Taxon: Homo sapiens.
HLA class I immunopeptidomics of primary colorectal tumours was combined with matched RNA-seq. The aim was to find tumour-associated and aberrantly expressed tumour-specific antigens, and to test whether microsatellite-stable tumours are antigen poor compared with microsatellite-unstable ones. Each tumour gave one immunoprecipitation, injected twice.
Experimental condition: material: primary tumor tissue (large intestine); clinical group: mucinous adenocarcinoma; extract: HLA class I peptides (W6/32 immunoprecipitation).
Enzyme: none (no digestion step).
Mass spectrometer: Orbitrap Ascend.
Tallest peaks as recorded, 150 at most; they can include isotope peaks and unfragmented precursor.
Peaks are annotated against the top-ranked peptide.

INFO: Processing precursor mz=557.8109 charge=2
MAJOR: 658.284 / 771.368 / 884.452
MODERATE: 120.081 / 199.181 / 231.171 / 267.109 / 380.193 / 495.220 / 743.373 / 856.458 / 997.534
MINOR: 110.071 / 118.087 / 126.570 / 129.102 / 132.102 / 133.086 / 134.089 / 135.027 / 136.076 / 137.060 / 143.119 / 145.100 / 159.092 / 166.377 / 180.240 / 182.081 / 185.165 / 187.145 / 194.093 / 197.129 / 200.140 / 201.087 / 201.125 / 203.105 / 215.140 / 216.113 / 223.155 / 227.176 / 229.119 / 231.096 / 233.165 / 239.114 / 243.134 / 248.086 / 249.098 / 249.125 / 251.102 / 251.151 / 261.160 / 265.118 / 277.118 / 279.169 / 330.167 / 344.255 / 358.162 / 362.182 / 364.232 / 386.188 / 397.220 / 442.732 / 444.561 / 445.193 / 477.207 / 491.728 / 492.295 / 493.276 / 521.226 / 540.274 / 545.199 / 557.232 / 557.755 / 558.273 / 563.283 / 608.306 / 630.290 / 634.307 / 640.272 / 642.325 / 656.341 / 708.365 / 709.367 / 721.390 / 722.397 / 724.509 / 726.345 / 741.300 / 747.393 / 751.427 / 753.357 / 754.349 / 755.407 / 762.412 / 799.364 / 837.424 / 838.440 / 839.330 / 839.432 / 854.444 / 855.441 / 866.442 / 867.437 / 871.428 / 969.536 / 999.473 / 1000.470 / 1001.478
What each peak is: imm(H) = 110.07, y1 = 118.09, imm(Y) = 136.08, int(IL-CO) = 199.18, int(ID-CO) = 201.13, int(EI-CO) = 215.14, int(IL) = 227.18, int(ID) = 229.12, y2 = 231.17, a2 = 239.11, int(EI) = 243.13, b2-H2O = 249.10, b2 = 267.11, y3 = 344.26, int(EID) = 358.16, b3-H2O = 362.18, b3 = 380.19, b6²⁺ = 386.19, b7²⁺ = 442.73, b4-H2O = 477.21, b4 = 495.22, int(EIDY) = 521.23, a5 = 630.29, b5-H2O = 640.27, b5 = 658.28, a6 = 743.37, b6-H2O = 753.36, b6 = 771.37, a7 = 856.46, b7-H2O = 866.44, b7 = 884.45, a8 = 969.54, b8 = 997.53
Best match: HEIDYILLV (secure, 99%)
Mods: none; Chemical formula: C53H83N11O15; Monoisotopic mass: 1113.6070 Da; Matched intensity: 83%; Backbone bonds with an ion: 7 of 8; Protein match: Isopentenyl-diphosphate Delta-isomerase 1 (IDI1, Q13907); Protein positions: 147-155; Protein's organism: Homo sapiens; Neutral mass: 1113.607 Da